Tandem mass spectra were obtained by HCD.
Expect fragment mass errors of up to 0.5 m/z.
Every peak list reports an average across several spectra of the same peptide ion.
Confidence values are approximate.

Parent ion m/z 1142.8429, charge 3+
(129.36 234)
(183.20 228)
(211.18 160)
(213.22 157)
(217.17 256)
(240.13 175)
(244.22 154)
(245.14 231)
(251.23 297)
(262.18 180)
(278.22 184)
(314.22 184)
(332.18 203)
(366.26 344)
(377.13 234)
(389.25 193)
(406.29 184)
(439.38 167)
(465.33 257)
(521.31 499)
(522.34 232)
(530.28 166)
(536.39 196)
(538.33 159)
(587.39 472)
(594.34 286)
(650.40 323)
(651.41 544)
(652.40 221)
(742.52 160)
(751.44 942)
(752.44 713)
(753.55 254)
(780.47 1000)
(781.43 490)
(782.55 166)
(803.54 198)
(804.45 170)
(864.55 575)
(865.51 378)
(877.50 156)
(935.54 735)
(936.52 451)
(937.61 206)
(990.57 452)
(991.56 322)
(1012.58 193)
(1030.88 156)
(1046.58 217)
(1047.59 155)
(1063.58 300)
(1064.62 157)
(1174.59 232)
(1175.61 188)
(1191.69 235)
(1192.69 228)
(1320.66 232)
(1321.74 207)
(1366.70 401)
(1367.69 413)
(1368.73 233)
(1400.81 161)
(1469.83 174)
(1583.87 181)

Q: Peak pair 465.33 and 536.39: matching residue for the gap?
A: The observed gap, 71.06, agrees with the residue mass of alanine (A), 71.04.

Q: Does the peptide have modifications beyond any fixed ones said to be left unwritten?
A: Yes: carbamidomethylation on C10.

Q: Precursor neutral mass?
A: Mass (neutral) 3425.507 Da, computed as (m/z − 1.00728) × 3.

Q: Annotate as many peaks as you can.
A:
- 278.22: y2
- 406.29: y3
- 521.31: y4
- 650.40: y5
- 751.44: y6
- 864.55: y7
- 935.54: y8
- 1063.58: y9
- 1191.69: y10
- 1320.66: y11
- 1030.88: y17 2+
- 251.23: b2
- 366.26: b3
- 465.33: b4
- 536.39: b5
- 651.41: b6
- 780.47: b7
- 877.50: b8
- 439.38: b8 2+
- 990.57: b9
- 1366.70: b12
- 389.25: y3-NH3
- 1046.58: y9-NH3
- 1174.59: y10-NH3
- 522.34: y4 13C
- 652.40: b6 13C
- 781.43: b7 13C
- 936.52: y8 13C
- 991.56: b9 13C
- 1047.59: y9-NH3 13C
- 1064.62: y9 13C
- 1175.61: y10-NH3 13C
- 1321.74: y11 13C
- 1367.69: b12 13C

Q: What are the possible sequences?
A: LHDVADEPIC(cam)TDPFSFDFEQQALTEDQMK
Probability correct: 0.99

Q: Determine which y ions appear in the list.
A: y2, y3, y4, y5, y6, y7, y8, y9, y10, y11 and y17.

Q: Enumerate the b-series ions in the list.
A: b2, b3, b4, b5, b6, b7, b8, b9 and b12.

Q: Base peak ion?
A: At m/z 780.47: b7, corresponding to the first 7 residues (LHDVADE), charge 1+.